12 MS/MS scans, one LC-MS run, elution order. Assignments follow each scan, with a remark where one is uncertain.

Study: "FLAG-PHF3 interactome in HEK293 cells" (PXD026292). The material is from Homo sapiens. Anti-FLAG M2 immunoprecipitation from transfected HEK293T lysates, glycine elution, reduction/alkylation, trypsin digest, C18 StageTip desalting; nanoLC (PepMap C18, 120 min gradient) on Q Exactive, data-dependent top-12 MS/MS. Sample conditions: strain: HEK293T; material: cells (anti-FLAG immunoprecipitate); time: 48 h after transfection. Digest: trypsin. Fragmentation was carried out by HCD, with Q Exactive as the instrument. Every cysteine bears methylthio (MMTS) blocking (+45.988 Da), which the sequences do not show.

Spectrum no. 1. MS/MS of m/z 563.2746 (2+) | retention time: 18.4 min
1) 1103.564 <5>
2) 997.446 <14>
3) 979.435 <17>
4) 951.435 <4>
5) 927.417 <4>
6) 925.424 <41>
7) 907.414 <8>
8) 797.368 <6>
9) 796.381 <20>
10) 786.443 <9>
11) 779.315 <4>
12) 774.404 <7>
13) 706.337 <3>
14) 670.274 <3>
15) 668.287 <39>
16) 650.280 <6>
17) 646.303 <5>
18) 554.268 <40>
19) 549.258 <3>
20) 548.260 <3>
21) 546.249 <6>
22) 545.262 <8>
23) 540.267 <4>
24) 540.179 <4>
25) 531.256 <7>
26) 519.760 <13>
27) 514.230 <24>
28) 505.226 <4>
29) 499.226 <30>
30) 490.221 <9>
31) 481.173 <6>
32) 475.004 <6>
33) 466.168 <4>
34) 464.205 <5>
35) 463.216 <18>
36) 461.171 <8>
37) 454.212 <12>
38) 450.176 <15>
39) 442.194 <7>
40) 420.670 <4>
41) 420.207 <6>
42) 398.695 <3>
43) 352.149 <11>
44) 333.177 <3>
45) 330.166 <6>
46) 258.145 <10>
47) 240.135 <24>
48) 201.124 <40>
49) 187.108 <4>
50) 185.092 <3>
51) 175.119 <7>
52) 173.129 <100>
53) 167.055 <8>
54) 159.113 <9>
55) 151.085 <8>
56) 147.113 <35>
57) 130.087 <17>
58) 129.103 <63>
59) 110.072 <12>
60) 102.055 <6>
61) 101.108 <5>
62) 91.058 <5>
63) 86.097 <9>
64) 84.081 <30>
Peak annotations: 147.113 [y1 +K], 420.207 [y4 +GSE], 549.258 [y5 +E], 646.303 [y6 +P], 774.404 [y7 +K], 925.424 [y8 +E[Cation:Na]], 463.216 [y8 2+], 519.760 [y9 2+ +L], 201.124 [b2 +SL], 352.149 [b3 +E[Cation:Na]], 706.337 [b6 +KPE], 979.435 [b9 +GSE], 490.221 [b9 2+], 129.103 [y1-H2O], 130.087 [y1-NH3], 258.145 [y2-H2O], 907.414 [y8-H2O], 454.212 [y8-H2O 2+], 173.129 [a2], 951.435 [a9], 554.268 [p-H2O 2+], 84.081 [imm(K-NH3)], 86.097 [imm(L/I)], 101.108 [imm(K)], 102.055 [imm(E)]
Call: SLEKPEGSEK, carrying a sodium ion in place of a proton (+21.982 Da) at an undetermined site
Estimated confidence: fairly high, 90%

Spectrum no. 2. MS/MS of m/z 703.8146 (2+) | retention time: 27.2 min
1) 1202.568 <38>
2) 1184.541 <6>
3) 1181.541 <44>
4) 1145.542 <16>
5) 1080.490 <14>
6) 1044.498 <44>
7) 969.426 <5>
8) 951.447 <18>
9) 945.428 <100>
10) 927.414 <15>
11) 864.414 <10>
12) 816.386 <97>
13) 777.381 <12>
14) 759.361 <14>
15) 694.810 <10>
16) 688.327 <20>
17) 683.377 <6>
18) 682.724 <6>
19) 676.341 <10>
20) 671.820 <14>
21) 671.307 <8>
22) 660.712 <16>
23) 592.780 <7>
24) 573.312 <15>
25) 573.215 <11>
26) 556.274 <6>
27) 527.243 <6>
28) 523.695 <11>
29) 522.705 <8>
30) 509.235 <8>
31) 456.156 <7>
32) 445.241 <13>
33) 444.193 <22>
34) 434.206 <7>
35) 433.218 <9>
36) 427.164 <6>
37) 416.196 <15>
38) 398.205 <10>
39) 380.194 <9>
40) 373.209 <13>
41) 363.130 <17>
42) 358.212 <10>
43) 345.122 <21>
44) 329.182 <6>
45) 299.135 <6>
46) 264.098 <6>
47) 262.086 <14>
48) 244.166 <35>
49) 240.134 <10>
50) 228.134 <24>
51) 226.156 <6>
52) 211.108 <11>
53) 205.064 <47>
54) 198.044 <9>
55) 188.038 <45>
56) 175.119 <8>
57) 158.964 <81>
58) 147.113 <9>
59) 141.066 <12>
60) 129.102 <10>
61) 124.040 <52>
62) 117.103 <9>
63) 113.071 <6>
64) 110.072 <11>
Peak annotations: nothing assigned
Call: none found

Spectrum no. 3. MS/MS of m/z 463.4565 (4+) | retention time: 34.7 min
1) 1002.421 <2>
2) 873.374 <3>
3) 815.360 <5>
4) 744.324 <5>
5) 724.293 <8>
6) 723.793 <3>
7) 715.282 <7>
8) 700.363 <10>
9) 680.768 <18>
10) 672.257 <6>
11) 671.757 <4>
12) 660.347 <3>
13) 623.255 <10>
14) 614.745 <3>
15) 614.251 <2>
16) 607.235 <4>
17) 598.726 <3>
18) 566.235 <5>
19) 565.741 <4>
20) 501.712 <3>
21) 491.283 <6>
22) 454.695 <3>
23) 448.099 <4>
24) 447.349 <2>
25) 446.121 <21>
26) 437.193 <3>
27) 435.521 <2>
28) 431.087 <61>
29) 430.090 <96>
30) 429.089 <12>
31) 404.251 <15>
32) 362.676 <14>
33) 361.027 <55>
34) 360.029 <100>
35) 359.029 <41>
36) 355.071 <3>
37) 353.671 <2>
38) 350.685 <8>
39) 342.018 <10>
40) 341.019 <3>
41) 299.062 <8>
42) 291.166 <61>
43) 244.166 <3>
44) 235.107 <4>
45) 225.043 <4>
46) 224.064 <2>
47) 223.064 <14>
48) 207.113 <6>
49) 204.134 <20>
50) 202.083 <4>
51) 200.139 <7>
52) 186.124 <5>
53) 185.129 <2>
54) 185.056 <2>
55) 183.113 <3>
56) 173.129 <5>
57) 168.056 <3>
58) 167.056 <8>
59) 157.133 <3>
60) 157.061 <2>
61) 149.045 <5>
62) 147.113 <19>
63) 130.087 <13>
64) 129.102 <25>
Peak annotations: 147.113 [y1 +K], 204.134 [y2 +G], 291.166 [y3 +S], 404.251 [y4 +I], 491.283 [y5 +S], 235.107 [b2 +FS], 873.374 [b7], 437.193 [b7 2+], 1002.421 [b8 +E], 501.712 [b8 2+], 565.741 [b9 2+ +Q], 623.255 [b10 2+ +N[Deamidated]], 680.768 [b11 2+ +D], 129.102 [y1-H2O], 130.087 [y1-NH3], 186.124 [y2-H2O], 614.251 [b10-H2O 2+], 614.745 [b10-NH3 2+], 671.757 [b11-H2O 2+], 672.257 [b11-NH3 2+], 715.282 [b12-H2O 2+], 207.113 [a2]
Call: FSDKEEHEQN[Deamidated]DSISGK
Estimated confidence: medium, 65%
Competing matches: FSDKEEHEQ[Deamidated]NDSISGK, very low, 30%

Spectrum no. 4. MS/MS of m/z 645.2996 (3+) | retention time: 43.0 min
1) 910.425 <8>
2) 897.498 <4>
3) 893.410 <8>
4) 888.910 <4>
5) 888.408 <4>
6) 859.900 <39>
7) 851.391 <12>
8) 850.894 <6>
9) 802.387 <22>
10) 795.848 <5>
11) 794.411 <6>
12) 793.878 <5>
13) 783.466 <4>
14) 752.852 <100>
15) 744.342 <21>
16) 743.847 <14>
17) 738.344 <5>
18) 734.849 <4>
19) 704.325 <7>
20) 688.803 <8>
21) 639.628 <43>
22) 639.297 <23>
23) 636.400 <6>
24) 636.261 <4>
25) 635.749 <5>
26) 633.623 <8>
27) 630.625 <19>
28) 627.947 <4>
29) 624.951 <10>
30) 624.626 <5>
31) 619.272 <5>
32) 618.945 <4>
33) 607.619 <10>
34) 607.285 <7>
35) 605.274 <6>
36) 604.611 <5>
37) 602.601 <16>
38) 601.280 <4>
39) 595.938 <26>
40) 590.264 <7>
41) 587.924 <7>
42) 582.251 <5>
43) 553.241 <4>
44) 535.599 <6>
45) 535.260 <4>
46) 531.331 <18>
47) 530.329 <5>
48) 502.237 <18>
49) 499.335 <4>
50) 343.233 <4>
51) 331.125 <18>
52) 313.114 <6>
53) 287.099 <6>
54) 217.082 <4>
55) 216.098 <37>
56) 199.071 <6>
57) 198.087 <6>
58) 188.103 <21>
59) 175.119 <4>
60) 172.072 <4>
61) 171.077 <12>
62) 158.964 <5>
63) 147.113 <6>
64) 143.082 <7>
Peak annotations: 147.113 [y1 +K], 343.233 [y3 +PV], 499.335 [y4 +R], 636.400 [y5 +H], 783.466 [y6 +F], 897.498 [y7 +N], 704.325 [y11 2+], 752.852 [y12 2+ +P], 802.387 [y13 2+ +V], 535.260 [y13 3+], 859.900 [y14 2+ +D], 910.425 [y15 2+ +T], 607.285 [y15 3+], 216.098 [b2 +NT], 331.125 [b3 +D], 743.847 [y12-H2O 2+], 744.342 [y12-NH3 2+], 793.878 [y13-NH3 2+], 850.894 [y14-H2O 2+], 851.391 [y14-NH3 2+], 198.087 [b2-H2O], 199.071 [b2-NH3], 313.114 [b3-H2O], 188.103 [a2], 639.297 [p-H2O 3+], 639.628 [p-NH3 3+], 217.082 [int(TD)], 535.599 [y13 3+ 13C], 607.619 [y15 3+ 13C]
Call: NTDVPESQQNFHRPVK, carrying a calcium ion in place of two protons (+37.947 Da) at an undetermined site
Estimated confidence: fairly high, 90%

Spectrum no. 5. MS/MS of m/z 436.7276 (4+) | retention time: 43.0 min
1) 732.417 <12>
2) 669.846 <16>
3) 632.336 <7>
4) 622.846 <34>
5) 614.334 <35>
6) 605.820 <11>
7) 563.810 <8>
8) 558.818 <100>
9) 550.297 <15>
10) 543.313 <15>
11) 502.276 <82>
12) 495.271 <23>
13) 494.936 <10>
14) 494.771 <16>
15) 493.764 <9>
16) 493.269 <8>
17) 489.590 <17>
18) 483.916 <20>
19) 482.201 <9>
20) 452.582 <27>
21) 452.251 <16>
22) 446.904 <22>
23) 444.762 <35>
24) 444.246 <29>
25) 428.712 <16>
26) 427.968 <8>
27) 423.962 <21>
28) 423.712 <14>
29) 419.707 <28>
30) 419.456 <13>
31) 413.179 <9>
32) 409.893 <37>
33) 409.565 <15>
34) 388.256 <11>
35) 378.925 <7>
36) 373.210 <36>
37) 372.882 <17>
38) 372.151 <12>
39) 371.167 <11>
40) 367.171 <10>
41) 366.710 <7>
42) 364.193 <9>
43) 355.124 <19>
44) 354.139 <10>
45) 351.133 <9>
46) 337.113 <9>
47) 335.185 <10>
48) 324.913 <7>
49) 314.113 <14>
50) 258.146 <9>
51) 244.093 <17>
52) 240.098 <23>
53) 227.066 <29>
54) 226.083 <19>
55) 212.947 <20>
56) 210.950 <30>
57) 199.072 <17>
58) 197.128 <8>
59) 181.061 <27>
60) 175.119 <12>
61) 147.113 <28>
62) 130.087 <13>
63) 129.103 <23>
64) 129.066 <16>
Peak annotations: 147.113 [y1 +K], 732.417 [y6], 366.710 [y6 2+], 444.762 [y7 2+ +R], 502.276 [y8 2+ +D], 335.185 [y8 3+], 558.818 [y9 2+ +L], 372.882 [y9 3+], 622.846 [y10 2+ +Q], 244.093 [b2 +QD], 372.151 [b3 +Q], 129.103 [y1-H2O], 130.087 [y1-NH3], 493.269 [y8-H2O 2+], 493.764 [y8-NH3 2+], 550.297 [y9-NH3 2+], 614.334 [y10-NH3 2+], 226.083 [b2-H2O], 227.066 [b2-NH3], 354.139 [b3-H2O], 355.124 [b3-NH3], 482.201 [b4-H2O]
Call: QDQQQLDRPFNR[Methyl]GK
Estimated confidence: medium, 80%

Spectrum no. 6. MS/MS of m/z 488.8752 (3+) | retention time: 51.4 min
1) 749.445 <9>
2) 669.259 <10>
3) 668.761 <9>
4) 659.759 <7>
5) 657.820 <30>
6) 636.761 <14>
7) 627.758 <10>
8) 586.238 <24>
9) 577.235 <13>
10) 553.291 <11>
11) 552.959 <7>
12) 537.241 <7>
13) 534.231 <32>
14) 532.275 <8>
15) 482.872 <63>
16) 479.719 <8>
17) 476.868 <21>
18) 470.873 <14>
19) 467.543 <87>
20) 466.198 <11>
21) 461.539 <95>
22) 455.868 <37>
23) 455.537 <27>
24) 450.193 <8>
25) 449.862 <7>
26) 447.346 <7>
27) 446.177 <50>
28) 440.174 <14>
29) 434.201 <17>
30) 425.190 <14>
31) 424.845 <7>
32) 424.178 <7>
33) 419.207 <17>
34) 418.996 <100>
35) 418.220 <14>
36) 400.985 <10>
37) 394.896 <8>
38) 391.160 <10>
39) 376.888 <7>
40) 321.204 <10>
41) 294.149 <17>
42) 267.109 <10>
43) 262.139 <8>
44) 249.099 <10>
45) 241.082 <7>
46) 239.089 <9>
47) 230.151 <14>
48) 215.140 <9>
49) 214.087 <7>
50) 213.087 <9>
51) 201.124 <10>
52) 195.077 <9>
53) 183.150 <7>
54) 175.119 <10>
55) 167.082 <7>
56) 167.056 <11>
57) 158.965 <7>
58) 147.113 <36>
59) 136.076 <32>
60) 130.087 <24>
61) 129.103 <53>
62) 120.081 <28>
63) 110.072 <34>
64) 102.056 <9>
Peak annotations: nothing assigned
Call: unidentified

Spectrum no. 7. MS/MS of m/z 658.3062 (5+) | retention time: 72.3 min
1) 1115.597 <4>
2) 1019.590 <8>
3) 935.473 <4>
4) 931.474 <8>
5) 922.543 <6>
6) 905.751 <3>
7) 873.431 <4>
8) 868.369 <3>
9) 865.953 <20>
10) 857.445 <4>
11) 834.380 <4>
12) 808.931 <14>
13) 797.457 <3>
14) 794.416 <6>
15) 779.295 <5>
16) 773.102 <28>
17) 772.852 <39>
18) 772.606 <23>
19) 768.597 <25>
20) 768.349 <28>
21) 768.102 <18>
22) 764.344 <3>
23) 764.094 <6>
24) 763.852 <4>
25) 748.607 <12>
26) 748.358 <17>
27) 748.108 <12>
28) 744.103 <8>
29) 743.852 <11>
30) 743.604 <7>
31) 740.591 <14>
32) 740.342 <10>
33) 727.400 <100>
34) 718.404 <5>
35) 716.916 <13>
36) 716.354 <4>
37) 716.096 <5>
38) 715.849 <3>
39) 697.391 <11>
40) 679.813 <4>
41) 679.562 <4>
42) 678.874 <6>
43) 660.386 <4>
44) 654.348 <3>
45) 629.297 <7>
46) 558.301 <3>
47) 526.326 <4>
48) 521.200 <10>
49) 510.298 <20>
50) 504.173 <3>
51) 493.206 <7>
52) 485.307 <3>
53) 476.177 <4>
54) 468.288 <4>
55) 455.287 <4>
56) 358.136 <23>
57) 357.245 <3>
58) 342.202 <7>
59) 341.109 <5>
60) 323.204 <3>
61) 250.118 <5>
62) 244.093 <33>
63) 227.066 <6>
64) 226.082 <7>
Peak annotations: 357.245 [y3 +PLK], 485.307 [y4 +Q], 697.391 [y6 +PD], 922.543 [y8 +PK], 1019.590 [y9 +P], 510.298 [y9 2+], 716.916 [y13 2+], 629.297 [y16 3+ +CHS[Phospho]], 834.380 [y21 3+], 905.751 [y23 3+ +TL], 468.288 [y4-NH3]
Call: SLENETLNKEEDCHS[Phospho]PTSKPPKPDQPLK
Estimated confidence: low, 40%
Competing matches: S[Phospho]LENETLNKEEDCHSPTSKPPKPDQPLK, very low, 20%

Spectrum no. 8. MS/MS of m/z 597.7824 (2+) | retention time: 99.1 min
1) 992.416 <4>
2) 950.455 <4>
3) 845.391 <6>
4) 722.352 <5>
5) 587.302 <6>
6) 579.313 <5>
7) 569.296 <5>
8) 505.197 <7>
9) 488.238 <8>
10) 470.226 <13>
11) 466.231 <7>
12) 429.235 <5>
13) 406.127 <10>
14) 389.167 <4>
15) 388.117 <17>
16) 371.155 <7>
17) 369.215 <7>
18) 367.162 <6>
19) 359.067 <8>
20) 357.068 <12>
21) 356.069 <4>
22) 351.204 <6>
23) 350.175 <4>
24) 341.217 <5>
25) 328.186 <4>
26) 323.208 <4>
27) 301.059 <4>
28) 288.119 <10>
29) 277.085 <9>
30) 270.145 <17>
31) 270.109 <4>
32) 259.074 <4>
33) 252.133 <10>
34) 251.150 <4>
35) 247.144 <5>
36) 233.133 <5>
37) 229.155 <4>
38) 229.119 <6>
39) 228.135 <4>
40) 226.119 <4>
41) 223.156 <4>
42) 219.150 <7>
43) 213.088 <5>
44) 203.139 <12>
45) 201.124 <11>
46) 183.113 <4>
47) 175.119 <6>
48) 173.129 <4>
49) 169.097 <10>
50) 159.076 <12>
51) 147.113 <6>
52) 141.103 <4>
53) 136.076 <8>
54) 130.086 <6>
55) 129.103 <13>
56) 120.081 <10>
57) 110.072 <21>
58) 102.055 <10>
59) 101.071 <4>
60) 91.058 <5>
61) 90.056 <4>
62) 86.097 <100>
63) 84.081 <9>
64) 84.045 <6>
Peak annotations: 90.056 [y1 +A], 203.139 [y2 +I], 350.175 [y3 +M[Oxidation]], 159.076 [b2 +TG], 288.119 [b3 +E], 389.167 [b4 +T], 488.238 [b5 +V], 587.302 [b6 +V], 845.391 [b8 +EE], 992.416 [b9 +M[Oxidation]], 270.109 [b3-H2O], 371.155 [b4-H2O], 470.226 [b5-H2O], 569.296 [b6-H2O], 328.186 [int(VVE)], 388.117 [int(EEM[Oxidation]-H2O)], 406.127 [int(EEM[Oxidation])], 429.235 [int(ETVV)], 505.197 [int(VEEM[Oxidation])], 84.045 [imm(E-H2O)], 86.097 [imm(L/I)], 102.055 [imm(E)]
Call: TGETVVEEM[Oxidation]IA
Estimated confidence: high, 99%
Order not fixed by the main ion series: T1-G2

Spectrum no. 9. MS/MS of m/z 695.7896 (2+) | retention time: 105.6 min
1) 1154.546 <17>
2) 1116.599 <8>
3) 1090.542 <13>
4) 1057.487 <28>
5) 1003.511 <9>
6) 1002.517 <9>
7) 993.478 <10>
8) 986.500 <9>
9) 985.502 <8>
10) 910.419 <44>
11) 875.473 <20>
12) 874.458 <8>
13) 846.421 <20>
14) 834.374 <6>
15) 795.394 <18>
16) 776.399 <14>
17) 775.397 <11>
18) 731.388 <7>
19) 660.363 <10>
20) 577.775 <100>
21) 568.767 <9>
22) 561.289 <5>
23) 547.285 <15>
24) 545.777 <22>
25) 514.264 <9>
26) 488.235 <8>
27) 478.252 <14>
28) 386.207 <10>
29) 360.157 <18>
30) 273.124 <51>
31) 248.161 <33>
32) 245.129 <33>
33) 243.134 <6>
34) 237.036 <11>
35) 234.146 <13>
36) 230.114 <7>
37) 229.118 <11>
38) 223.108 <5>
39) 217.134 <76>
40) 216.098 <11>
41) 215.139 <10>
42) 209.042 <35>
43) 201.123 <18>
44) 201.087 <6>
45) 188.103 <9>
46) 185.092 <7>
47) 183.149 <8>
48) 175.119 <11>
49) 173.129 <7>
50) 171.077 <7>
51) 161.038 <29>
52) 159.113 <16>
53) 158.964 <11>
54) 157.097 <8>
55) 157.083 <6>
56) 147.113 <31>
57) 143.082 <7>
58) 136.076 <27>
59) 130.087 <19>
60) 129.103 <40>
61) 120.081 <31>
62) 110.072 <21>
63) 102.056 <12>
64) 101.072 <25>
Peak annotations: 147.113 [y1 +K], 248.161 [y2 +T], 478.252 [y4 +TE], 795.394 [y7 +GM[Oxidation]I], 910.419 [y8 +D], 1057.487 [y9 +F], 1154.546 [y10 +P], 577.775 [y10 2+], 237.036 [b2 +SC], 129.103 [y1-H2O], 130.087 [y1-NH3], 846.421 [y8-CH4SO], 1090.542 [y10-CH4SO], 545.777 [y10-CH4SO 2+], 568.767 [y10-H2O 2+], 209.042 [a2], 360.157 [int(PFD)], 102.056 [imm(E)], 120.081 [imm(F)]
Call: SCPFDGM[Oxidation]ITETK
Estimated confidence: high, 99%
Order not fixed by the main ion series: S1-C2, G6-I8, T9-E10

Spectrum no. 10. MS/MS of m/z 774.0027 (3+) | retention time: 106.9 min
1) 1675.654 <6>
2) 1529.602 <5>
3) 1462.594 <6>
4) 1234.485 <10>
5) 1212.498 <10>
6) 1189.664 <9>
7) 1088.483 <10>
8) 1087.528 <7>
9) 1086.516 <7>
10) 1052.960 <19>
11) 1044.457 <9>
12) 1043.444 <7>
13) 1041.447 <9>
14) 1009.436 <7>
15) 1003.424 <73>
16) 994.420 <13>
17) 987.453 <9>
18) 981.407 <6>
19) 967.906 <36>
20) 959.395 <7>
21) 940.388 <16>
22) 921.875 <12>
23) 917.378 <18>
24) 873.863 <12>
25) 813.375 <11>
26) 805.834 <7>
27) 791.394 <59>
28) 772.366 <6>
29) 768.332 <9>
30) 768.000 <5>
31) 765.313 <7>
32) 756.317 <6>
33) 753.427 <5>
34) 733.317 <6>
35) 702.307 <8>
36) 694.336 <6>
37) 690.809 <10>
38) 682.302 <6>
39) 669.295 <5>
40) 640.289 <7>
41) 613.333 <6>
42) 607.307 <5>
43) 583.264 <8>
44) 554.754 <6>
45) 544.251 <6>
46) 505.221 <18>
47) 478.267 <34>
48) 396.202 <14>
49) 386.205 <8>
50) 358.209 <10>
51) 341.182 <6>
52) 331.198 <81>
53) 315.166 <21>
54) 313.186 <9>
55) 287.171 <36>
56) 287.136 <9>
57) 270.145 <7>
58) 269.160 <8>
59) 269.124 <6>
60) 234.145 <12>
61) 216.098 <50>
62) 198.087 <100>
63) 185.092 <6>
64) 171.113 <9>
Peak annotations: 234.145 [y2 +SK], 331.198 [y3 +P], 478.267 [y4 +F], 607.307 [y5 +E], 694.336 [y6 +S], 791.394 [y7 +P], 396.202 [y7 2+], 940.388 [y8 +C], 1041.447 [y9 +T], 1212.498 [y11 +GN], 1462.594 [y13 +E[Cation:Na]V], 873.863 [y15 2+ +HF], 917.378 [y16 2+ +S], 967.906 [y17 2+ +T], 1003.424 [y18 2+ +A], 1052.960 [y19 2+ +V], 702.307 [y19 3+], 1088.483 [y20 2+ +A], 216.098 [b3 +GSA], 315.166 [b4 +V], 386.205 [b5 +A], 1009.436 [b10], 505.221 [b10 2+], 554.754 [b11 2+ +V], 583.264 [b12 2+ +G], 640.289 [b13 2+ +N], 690.809 [b14 2+ +T], 1529.602 [b15 +C], 765.313 [b15 2+], 921.875 [b18 2+ +PSE], 313.186 [y3-H2O], 959.395 [y17-NH3 2+], 994.420 [y18-H2O 2+], 1044.457 [y19-NH3 2+], 198.087 [b3-H2O], 682.302 [b14-NH3 2+], 756.317 [b15-H2O 2+], 287.171 [a4], 358.209 [a5], 768.000 [p-H2O 3+], 768.332 [p-NH3 3+], 171.113 [int(AV)], 185.092 [int(PS)]
Call: GSAVATSHFEVGNTCPSEFPSK with a sodium ion in place of a proton (+21.982 Da); the site is not settled
Estimated confidence: fairly high, 90%

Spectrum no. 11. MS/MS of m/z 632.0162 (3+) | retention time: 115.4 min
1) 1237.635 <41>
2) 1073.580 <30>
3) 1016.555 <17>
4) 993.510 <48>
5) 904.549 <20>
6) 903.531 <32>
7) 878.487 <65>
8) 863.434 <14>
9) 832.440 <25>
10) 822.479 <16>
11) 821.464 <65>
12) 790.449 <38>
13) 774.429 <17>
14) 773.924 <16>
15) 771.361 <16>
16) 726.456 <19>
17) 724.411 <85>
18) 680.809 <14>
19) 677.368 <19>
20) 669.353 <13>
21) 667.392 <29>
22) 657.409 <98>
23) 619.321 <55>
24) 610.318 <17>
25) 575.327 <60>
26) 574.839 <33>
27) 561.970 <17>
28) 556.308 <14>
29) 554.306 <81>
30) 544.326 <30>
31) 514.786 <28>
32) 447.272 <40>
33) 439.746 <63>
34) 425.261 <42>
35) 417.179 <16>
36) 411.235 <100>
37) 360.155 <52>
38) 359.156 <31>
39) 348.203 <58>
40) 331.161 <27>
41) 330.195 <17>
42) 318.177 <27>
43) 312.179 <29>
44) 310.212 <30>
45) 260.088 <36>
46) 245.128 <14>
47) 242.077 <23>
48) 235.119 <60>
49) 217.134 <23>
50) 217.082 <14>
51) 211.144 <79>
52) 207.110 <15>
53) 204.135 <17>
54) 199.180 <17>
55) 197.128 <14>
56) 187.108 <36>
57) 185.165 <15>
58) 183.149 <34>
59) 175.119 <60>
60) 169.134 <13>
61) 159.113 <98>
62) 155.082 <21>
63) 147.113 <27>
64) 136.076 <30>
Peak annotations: 175.119 [y1 +R], 312.179 [y2 +H], 425.261 [y3 +L], 554.306 [y4 +E], 667.392 [y5 +L], 724.411 [y6 +G], 821.464 [y7 +P], 411.235 [y7 2+], 878.487 [y8 +G], 439.746 [y8 2+], 993.510 [y9 +D], 1237.635 [y11 +PF], 619.321 [y11 2+], 773.924 [y14 2+ +PLV], 561.970 [y15 3+ +H], 211.144 [b2 +IP], 348.203 [b3 +H], 657.409 [b6 +PLV], 1016.555 [b9 +PFD], 1073.580 [b10 +G], 610.318 [y11-H2O 2+], 330.195 [b3-H2O], 183.149 [a2], 155.082 [int(GP)], 169.134 [int(VP-CO)], 197.128 [int(VP)], 217.134 [int(PF-CO)], 235.119 [int(PH)], 245.128 [int(PF)], 310.212 [int(PLV)], 360.155 [int(PFD)], 417.179 [int(PFDG)], 447.272 [int(HPLV)], 544.326 [int(PHPLV)], 774.429 [y14 2+ 13C]
Call: IPHPLVPFDGPGLELHR
Estimated confidence: high, 99%
Order not fixed by the main ion series: I1-P2, P4-V6, P7-F8

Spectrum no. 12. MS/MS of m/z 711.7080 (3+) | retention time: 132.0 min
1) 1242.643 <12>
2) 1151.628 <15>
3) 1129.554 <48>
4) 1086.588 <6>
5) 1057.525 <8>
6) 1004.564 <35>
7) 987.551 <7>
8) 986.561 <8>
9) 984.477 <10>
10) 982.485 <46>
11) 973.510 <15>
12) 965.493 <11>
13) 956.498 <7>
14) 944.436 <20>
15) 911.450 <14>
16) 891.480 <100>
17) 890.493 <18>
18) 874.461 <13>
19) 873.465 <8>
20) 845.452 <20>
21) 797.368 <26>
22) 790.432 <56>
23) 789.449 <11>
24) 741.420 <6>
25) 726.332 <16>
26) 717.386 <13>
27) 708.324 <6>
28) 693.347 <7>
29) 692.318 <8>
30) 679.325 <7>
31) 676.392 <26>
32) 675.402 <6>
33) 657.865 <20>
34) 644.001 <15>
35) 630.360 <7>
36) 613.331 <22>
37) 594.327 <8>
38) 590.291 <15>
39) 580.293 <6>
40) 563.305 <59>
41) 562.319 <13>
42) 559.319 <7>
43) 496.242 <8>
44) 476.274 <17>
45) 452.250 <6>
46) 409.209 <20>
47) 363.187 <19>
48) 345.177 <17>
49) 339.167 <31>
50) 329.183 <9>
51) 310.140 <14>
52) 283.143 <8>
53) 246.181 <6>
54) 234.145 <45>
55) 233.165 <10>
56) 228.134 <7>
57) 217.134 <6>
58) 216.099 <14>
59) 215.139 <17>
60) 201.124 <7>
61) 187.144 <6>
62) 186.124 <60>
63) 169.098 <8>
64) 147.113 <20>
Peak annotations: 147.113 [y1 +K], 234.145 [y2 +S], 363.187 [y3 +Q[Deamidated]], 476.274 [y4 +I], 563.305 [y5 +S], 676.392 [y6 +L], 790.432 [y7 +N], 891.480 [y8 +T], 1004.564 [y9 +L], 1151.628 [y10 +F], 186.124 [b2 +GK], 594.327 [b6], 911.450 [b9 +STE], 982.485 [b10 +A], 1129.554 [b11 +F], 1242.643 [b12 +L], 345.177 [y3-H2O], 873.465 [y8-H2O], 874.461 [y8-NH3], 986.561 [y9-H2O], 965.493 [y18-H2O 2+], 169.098 [b2-NH3], 187.144 [int(LT-CO)], 201.124 [int(LS)], 215.139 [int(LT)], 216.099 [int(TN)], 228.134 [int(NL)], 310.140 [int(PPD)], 329.183 [int(LTN)], 409.209 [int(PPDV)], 496.242 [int(PPDVS)]
Call: GKPPDVSTEAFLTNLSIQ[Deamidated]SK
Estimated confidence: high, 99%
Order not fixed by the main ion series: G1-K2, P3-V6, S7-E9